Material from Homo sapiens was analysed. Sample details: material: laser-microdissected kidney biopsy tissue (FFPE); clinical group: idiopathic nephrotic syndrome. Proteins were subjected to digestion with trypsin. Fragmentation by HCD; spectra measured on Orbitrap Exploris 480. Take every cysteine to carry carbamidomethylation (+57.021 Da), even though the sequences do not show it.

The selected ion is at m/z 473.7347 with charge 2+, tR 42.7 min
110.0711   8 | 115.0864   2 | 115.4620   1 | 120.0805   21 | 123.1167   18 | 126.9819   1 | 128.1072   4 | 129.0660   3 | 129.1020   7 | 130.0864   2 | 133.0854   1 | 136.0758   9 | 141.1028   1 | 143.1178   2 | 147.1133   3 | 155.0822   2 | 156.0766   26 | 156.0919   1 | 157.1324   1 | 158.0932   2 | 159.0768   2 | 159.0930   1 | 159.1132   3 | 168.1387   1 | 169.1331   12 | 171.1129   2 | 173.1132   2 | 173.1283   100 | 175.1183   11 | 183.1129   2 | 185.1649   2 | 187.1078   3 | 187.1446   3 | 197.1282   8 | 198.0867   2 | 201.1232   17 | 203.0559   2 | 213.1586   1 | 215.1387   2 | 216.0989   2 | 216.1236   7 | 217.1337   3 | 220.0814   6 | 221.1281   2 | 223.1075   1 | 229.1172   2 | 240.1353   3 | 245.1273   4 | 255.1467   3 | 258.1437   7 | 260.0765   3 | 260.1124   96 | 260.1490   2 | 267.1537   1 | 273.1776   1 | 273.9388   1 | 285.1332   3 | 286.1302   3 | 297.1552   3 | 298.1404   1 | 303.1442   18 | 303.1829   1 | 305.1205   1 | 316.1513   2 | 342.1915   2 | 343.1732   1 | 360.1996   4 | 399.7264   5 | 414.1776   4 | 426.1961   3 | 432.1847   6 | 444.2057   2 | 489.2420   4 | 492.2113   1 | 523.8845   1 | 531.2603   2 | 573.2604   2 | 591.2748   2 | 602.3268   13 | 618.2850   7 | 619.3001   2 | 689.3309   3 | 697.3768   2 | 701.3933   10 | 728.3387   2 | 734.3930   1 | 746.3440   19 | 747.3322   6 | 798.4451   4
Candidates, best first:
- SIGASVEFH [99%]
Modifications: none | Chemical formula: C42H63N11O14 | Monoisotopic mass: 945.4556 Da | Error: -0.8 ppm | Intensity explained: 47% | From protein: Basement membrane-specific heparan sulfate proteoglycan core protein (HSPG2, P98160) | Species: Homo sapiens | Termini: one end was not made by the enzyme | Order not fixed by the main ion series: S1-I2
Annotation: y1 = 156.08 | y2 = 303.14 | y3 = 432.18 | y4 = 531.26 | y5 = 618.29 | y6 = 689.33 | y7 = 746.34 | b2 = 201.12 | b3 = 258.14 | y2-H2O = 285.13 | y3-H2O = 414.18 | y7-H2O = 728.34 | b2-H2O = 183.11 | b3-H2O = 240.14 | a2 = 173.13 | int GA = 129.07 | int IG-CO = 143.12 | int AS = 159.08 | int SV-CO = 159.11 | int IG = 171.11 | int SV = 187.11 | int GAS-H2O = 198.09 | int GAS = 216.10 | int VE = 229.12 | int SVE-H2O = 298.14 | int SVE = 316.15 | Imm-H = 110.07 | Imm-F = 120.08